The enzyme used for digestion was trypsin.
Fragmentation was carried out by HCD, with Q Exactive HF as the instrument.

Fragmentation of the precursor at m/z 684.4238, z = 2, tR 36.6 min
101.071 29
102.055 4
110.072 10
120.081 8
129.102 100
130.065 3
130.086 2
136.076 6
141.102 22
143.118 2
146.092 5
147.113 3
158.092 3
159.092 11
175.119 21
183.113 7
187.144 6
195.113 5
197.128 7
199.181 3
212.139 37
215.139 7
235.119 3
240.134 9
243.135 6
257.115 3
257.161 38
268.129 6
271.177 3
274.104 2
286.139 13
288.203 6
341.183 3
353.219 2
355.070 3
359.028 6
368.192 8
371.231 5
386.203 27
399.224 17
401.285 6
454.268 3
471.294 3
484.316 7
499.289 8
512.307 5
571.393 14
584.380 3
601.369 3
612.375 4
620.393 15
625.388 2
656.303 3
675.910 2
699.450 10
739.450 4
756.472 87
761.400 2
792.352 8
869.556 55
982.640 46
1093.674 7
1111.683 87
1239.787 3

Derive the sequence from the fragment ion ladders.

The uncharged mass of the precursor at m/z 684.4238 (2+) is 1366.833 Da.

y series | from C-terminus | start H2O + H+ (19.018):
y1 175.119: +156.101 = R
y2 288.203: +113.084 = L/I
y3 401.285: +113.082 = L/I
y5 571.393: +170.108 = possibly A + V, or G + L/I
y6 699.450: +128.057 = Q
y7 756.472: +57.022 = G
y8 869.556: +113.084 = L/I
y9 982.640: +113.084 = L/I
y10 1111.683: +129.043 = E
y11 1239.787: +128.104 = K
Subtracting the last y ion from MH+: 128.05 = A with the terminal +57.02

b ladder, read from the N-terminal end, beginning with a proton (1.007):
b2 257.161: +256.154 = possibly K + Q
b3 386.203: +129.042 = E
b4 499.289: +113.086 = L/I
b5 612.375: +113.086 = L/I

What the steps support is (cam)-AKELLGQ<170.108>LLR; they leave the rest open. L = Leu or Ile.

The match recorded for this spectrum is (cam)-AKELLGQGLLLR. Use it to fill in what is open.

170.108: GL, 170.106 by calculation
The peptide's calculated mass is 1366.830 Da.

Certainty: probable, 85%
Peak annotations: 101.071 = a(1) | 102.055 = imm(E) | 158.092 = y(1)-NH3 | 175.119 = y(1) | 215.139 = int EL-CO | 240.134 = b(2)-NH3 | 243.135 = int EL | 257.161 = b(2) | 271.177 = y(2)-NH3 | 288.203 = y(2) | 353.219 = int KEL-H2O | 368.192 = b(3)-H2O | 371.231 = int KEL | 386.203 = b(3) | 401.285 = y(3) | 471.294 = a(4) | 484.316 = int KELL | 499.289 = b(4) | 571.393 = y(5) | 584.380 = a(5) | 612.375 = b(5) | 620.393 = y(11)^2+ | 675.910 = p-NH3^2+ | 699.450 = y(6) | 739.450 = y(7)-NH3 | 756.472 = y(7) | 869.556 = y(8) | 982.640 = y(9) | 1093.674 = y(10)-H2O | 1111.683 = y(10) | 1239.787 = y(11)